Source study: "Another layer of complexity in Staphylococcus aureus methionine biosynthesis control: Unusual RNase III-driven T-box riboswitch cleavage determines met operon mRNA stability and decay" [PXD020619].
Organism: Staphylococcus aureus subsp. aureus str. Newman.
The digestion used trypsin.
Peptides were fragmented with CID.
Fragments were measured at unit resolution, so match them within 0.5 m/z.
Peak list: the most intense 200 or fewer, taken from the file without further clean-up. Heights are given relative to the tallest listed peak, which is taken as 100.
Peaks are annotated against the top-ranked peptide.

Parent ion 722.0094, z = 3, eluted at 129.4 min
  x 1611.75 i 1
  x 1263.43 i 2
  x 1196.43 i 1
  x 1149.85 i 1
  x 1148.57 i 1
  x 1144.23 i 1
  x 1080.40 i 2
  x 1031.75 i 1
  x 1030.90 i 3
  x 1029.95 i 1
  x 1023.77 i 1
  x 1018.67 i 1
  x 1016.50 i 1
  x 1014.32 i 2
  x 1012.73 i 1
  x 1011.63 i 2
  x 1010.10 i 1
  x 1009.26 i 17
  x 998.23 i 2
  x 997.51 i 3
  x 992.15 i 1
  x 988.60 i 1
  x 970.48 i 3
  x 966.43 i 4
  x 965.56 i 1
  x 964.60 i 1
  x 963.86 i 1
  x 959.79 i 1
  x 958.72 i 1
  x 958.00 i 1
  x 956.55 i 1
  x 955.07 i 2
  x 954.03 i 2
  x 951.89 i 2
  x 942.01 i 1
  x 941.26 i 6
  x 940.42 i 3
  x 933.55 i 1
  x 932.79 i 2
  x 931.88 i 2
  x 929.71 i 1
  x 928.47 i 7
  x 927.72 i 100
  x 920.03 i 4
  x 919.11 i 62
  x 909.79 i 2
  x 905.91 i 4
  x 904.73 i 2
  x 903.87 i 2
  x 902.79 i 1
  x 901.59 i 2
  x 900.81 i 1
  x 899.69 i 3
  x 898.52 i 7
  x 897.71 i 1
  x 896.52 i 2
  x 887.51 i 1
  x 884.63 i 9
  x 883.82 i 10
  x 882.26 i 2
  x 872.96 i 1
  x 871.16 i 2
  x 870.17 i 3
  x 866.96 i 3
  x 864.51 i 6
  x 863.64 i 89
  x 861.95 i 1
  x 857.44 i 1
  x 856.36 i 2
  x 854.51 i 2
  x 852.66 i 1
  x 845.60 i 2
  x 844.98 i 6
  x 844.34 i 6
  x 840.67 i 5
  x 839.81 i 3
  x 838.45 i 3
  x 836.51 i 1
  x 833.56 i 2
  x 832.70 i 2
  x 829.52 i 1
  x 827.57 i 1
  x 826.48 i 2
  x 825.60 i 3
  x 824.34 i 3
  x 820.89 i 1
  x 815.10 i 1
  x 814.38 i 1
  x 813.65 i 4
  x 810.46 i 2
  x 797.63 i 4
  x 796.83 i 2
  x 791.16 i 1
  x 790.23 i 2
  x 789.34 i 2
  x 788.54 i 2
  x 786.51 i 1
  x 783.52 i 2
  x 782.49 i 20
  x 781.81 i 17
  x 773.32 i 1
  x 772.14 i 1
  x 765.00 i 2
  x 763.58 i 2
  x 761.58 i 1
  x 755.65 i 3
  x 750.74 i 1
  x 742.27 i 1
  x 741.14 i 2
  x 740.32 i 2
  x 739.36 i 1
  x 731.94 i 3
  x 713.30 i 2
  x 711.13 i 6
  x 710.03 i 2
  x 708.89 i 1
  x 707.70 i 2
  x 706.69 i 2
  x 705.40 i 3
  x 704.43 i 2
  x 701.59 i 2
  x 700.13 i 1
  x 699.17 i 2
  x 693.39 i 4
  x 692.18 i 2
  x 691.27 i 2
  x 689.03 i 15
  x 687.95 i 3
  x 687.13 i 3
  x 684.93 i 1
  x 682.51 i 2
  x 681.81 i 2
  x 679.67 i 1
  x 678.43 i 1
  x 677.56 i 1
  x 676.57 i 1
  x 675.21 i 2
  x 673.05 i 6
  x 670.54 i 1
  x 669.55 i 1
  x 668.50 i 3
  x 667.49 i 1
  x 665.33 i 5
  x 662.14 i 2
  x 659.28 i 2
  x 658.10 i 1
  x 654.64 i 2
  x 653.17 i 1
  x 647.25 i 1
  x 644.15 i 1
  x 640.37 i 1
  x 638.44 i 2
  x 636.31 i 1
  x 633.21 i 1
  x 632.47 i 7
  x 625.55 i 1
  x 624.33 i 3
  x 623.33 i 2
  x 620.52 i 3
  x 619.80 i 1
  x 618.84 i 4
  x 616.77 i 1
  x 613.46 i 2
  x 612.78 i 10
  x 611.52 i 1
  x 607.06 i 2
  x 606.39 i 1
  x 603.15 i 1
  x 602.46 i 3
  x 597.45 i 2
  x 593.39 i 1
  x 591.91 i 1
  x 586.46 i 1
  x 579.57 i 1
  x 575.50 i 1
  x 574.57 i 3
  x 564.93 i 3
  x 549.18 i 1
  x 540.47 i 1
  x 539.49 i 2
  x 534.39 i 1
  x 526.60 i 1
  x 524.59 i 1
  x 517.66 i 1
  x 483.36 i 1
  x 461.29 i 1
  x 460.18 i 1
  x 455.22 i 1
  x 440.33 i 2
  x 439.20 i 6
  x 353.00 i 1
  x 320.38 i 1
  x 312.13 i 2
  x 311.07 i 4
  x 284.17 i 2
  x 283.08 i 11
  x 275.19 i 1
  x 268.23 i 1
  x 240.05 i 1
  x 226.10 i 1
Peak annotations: 539.49 is y5, 898.52 is y8, 632.47 is y11^2, 689.03 is y12^2, 781.81 is y13^2, 863.64 is y14^2, 927.72 is y15^2, 1009.26 is y16^2, 311.07 is b2, 439.20 is b3, 602.46 is b4, 691.27 is b10^2, 612.78 is y15-H2O^3, 283.08 is a2, 440.33 is b3 M+1, 899.69 is y8 M+1
ID: FYQYWLDHIDEDLAEAK[Label:13C(6)15N(2)] (confidence 99%)
Molecular formula: C95[13C]6H138N20[15N]2O31
Explained intensity: 40%
Bond coverage: 9 of 16
Source protein: diphosphomevalonate decarboxylase (mvaD, A0A0H3K6I2)
Protein's organism: Staphylococcus aureus